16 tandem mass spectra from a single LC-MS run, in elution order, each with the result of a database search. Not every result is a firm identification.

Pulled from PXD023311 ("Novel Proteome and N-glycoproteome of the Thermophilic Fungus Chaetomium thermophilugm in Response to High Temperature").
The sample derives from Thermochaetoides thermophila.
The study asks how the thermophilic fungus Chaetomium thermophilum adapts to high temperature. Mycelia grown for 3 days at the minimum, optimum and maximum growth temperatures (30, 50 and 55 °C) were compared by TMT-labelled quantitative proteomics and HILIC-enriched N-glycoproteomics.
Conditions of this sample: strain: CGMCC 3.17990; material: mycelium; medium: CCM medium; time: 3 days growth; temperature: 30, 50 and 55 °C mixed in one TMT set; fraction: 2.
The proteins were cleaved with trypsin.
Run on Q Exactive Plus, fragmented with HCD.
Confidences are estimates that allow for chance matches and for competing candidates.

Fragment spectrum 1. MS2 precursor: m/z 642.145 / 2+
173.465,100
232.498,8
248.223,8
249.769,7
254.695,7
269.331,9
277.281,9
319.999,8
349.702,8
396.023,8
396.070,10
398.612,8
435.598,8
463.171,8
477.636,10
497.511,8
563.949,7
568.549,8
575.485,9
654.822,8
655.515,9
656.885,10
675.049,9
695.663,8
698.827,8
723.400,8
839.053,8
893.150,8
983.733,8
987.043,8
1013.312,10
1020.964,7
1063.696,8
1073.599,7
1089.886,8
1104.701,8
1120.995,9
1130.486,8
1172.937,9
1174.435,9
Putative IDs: unknown

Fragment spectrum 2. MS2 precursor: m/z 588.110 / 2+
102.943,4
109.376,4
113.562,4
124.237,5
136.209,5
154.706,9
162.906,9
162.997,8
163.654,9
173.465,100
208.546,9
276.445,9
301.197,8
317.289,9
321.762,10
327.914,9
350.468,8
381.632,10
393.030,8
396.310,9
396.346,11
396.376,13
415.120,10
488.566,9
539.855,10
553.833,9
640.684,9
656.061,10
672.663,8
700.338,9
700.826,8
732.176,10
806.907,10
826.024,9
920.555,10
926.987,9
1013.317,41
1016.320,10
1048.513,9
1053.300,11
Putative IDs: not identified

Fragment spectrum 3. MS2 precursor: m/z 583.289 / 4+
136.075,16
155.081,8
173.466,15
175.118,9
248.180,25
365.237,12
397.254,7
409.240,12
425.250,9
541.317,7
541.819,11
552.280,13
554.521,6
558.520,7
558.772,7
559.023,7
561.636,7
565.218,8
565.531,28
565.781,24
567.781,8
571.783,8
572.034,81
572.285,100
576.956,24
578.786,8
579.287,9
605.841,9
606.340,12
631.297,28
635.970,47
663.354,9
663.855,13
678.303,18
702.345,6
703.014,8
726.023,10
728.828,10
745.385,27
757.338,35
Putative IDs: no confident match

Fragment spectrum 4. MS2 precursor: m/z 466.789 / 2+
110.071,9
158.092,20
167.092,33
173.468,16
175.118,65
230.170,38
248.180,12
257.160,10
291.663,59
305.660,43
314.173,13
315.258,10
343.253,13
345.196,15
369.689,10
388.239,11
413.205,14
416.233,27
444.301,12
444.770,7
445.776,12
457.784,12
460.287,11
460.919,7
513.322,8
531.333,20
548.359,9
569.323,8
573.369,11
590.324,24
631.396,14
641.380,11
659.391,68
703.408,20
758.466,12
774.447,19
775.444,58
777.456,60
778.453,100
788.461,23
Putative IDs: not identified

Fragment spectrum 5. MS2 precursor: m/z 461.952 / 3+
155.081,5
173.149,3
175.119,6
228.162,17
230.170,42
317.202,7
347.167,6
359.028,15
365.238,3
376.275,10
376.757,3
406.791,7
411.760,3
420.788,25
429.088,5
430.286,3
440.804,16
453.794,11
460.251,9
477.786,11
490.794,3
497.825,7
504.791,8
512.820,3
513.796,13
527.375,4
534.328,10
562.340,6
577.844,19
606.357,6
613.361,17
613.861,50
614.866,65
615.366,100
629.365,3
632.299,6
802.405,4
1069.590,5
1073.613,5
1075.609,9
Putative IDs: no confident match

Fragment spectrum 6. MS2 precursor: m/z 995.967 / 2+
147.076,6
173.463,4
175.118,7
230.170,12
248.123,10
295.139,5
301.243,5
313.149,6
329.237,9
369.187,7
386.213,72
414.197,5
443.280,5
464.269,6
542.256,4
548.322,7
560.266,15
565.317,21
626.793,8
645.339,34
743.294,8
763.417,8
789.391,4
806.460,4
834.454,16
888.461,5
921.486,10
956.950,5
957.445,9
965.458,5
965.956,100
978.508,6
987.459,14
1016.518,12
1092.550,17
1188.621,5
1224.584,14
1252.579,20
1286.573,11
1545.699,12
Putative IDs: none found

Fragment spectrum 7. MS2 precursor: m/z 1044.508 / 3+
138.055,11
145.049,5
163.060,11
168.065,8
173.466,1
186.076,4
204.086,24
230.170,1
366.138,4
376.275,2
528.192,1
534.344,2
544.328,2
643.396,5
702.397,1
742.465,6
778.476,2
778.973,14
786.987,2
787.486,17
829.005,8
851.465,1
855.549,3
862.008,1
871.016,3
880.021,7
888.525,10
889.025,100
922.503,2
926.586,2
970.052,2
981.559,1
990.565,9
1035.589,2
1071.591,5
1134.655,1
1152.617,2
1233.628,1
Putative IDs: none found

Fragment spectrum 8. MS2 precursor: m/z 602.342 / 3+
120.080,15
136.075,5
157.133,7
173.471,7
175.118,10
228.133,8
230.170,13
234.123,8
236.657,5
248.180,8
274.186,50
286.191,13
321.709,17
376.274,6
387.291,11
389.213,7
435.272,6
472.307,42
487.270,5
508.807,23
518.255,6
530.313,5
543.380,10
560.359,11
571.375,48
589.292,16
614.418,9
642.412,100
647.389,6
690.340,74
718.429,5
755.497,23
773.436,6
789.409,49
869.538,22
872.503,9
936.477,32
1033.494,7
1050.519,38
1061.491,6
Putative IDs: unassigned

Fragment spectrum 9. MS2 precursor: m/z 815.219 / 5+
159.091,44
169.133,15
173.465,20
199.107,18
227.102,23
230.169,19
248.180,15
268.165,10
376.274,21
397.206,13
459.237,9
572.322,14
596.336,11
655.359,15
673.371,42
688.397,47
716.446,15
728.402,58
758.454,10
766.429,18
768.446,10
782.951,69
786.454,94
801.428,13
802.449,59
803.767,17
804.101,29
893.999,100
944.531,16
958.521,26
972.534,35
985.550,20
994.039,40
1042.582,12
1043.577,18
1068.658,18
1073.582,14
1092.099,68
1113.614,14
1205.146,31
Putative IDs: no confident match

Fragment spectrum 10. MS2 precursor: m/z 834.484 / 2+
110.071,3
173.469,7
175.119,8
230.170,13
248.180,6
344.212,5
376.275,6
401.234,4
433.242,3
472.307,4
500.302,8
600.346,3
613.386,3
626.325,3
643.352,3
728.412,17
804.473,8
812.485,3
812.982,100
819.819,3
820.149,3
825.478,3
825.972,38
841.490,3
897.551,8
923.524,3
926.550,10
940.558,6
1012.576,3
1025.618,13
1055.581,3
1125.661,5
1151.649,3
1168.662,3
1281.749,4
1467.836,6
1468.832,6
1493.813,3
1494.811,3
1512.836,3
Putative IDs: unassigned

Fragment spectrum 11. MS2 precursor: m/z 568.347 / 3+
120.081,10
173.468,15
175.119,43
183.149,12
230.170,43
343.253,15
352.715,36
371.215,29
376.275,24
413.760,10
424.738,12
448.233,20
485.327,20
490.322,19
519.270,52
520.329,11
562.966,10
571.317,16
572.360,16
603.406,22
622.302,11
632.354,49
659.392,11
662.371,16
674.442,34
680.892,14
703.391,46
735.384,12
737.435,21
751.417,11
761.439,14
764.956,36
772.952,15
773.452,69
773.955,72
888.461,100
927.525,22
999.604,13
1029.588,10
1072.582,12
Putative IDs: no confident match

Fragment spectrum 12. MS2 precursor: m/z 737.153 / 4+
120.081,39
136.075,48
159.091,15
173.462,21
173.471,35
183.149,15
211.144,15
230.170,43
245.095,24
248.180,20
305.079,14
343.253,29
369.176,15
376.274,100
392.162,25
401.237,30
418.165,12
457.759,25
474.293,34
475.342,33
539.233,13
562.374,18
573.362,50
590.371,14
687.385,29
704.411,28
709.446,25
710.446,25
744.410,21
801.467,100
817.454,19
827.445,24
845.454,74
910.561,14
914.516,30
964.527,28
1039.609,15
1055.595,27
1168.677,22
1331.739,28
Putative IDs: unidentified

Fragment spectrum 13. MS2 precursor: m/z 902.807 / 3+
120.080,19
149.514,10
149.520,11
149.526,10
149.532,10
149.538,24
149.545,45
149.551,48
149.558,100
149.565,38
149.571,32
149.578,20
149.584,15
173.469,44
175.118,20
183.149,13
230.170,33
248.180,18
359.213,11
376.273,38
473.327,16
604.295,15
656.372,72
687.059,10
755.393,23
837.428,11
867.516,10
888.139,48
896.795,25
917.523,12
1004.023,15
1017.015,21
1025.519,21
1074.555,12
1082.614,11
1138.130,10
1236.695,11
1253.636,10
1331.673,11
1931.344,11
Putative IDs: no confident match

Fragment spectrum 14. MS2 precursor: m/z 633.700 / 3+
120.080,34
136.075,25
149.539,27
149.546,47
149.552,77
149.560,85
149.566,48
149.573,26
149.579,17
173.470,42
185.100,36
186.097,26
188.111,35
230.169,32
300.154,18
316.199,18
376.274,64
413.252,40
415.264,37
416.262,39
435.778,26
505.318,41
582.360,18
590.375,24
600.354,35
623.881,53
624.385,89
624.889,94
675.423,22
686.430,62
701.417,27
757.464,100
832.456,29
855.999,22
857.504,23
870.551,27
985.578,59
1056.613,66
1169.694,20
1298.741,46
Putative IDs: unknown

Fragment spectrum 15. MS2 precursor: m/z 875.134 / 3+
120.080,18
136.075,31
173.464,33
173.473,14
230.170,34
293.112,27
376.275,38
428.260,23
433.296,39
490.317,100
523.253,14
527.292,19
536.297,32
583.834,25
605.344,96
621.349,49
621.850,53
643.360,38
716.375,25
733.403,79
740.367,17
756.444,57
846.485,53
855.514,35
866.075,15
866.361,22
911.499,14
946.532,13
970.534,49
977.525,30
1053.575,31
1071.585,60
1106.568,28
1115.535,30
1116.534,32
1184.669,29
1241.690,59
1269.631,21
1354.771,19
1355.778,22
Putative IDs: no confident match

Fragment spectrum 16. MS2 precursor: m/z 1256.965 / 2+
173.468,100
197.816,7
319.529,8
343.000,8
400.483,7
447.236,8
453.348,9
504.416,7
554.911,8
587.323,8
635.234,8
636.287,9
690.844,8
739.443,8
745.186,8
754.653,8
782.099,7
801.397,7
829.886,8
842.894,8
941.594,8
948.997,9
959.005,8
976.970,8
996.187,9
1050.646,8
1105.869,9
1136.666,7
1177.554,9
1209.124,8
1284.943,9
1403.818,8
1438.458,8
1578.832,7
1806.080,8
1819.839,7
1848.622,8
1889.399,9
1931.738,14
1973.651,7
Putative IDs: none found